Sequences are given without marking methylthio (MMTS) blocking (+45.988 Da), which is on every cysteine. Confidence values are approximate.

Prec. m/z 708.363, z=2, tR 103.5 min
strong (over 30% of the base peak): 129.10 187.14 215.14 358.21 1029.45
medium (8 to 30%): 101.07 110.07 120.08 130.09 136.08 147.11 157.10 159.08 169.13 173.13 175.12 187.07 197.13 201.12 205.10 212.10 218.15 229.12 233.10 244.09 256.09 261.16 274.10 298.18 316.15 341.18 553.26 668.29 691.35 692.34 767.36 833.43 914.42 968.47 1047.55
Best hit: TMQDQLDLIPNK
Match confidence: high, 90%
Other contenders: none close
Modified residues: none | Chemical formula: C60H102N16O21S | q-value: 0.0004 | From protein: DNA topoisomerase 1 (TOP1, P04786) | Protein positions: 524-535 | Taxon: Saccharomyces cerevisiae | Order not shown by the fragments: T1-M2, Q3-I9
Labelled peaks: 147.11 = y1, 261.16 = y2, 358.21 = y3, 233.10 = b2, 129.10 = y1-H2O, 130.09 = y1-NH3, 341.18 = y3-NH3, 205.10 = a2, 101.07 = Q immonium
Further peaks fit a co-eluting peptide: ADSLDFVDGYDAK, 2+, precursor 708.32. Ions: 187.07 = b2, 218.15 = y2, 274.10 = b3, 553.26 = y5, 668.29 = y6, 767.36 = y7, 914.42 = y8, 1029.45 = y9

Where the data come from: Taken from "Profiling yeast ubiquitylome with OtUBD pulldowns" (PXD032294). Source species: Saccharomyces cerevisiae. Conditions of this sample: material: whole cell lysate, affinity pulldown eluate; medium: YPD; time: mid-exponential phase. Protease: trypsin. The measurements were made on Q Exactive.